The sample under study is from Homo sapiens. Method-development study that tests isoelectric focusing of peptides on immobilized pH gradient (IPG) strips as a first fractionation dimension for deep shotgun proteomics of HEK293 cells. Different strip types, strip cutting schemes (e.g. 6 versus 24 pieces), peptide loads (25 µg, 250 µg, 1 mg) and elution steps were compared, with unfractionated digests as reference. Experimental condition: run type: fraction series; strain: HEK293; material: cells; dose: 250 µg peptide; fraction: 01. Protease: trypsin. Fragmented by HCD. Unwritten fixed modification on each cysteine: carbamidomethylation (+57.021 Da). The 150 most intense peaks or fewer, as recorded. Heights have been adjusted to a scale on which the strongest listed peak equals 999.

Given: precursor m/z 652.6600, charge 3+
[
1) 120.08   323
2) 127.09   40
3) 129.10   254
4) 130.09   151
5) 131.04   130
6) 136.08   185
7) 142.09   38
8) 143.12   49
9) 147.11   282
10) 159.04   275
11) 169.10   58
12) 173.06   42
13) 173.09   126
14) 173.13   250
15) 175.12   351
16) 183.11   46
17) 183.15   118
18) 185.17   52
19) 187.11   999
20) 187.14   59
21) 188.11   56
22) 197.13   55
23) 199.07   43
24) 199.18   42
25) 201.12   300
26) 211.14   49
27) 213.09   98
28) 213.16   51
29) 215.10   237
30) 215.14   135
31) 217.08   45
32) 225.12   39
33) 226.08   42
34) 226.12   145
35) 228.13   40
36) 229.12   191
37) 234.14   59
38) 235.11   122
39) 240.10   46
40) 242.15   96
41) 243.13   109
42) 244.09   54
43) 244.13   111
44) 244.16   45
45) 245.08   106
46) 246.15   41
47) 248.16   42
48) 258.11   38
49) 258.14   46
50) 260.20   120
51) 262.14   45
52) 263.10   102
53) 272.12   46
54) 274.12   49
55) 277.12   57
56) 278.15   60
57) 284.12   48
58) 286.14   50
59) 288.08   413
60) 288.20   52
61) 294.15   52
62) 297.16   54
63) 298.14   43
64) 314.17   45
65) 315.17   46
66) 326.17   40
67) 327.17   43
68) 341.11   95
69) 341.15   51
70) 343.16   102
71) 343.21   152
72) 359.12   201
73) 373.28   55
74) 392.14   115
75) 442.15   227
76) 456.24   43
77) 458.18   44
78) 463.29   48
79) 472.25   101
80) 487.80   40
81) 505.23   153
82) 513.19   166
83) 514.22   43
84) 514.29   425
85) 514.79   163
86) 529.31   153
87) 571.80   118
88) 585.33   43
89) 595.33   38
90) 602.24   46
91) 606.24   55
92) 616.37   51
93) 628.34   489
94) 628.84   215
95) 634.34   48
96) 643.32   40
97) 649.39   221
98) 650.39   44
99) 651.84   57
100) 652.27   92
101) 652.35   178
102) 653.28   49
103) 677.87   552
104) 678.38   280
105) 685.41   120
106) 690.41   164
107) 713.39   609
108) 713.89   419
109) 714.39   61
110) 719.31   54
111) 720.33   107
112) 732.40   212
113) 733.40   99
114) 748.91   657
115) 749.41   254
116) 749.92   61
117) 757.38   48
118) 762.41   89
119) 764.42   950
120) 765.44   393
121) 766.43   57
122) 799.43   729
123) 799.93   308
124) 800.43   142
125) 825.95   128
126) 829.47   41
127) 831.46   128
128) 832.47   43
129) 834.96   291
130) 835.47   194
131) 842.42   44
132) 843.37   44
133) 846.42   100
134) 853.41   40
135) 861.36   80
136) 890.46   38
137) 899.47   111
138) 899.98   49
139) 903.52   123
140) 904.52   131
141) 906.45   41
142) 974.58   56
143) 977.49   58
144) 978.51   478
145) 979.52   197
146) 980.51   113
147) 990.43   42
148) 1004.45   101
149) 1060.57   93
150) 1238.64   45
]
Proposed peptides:
1. [Carbamyl]-DEATAAVIDLNDRPIGSR, probability 99%
PTMs: carbamylation on the N-terminus | Elemental formula: C80H134N26O31 | Monoisotopic mass: 1954.9708 Da | Intensity explained: 43%
Peak assignments: y15^2+ (799.43), y14^2+ (748.91), y13^2+ (713.39), y12^2+ (677.87), y11^2+ (628.34), y9^2+ (514.29), y13^2+ isotope (713.89), b2 (288.08), y1 (175.12), y15^2+ isotope (799.93), y16^2+ (834.96), y12^2+ isotope (678.38), b1 (159.04), y14^2+ isotope (749.41), b4-H2O (442.15), y11^2+ isotope (628.84), b3 (359.12), b5-H2O (513.19), y9^2+ isotope (514.79), y5 (529.31), y6^2+ (343.21), int ATA-H2O (226.12), y15^2+ 2nd isotope (800.43), a1 (131.04), y16-H2O^2+ (825.95), y6 (685.41), y10^2+ (571.80), y17^2+ (899.47), int ATA (244.13), int DLN (343.16), int AAV (242.15), b3-H2O (341.11), y14^2+ 2nd isotope (749.92), y13^2+ 2nd isotope (714.39), y17^2+ isotope (899.98), b6 (602.24), int ATAA (315.17), int IGS (258.14), y11-NH3 (1238.64), int IDLN (456.24), y17-H2O^2+ (890.46)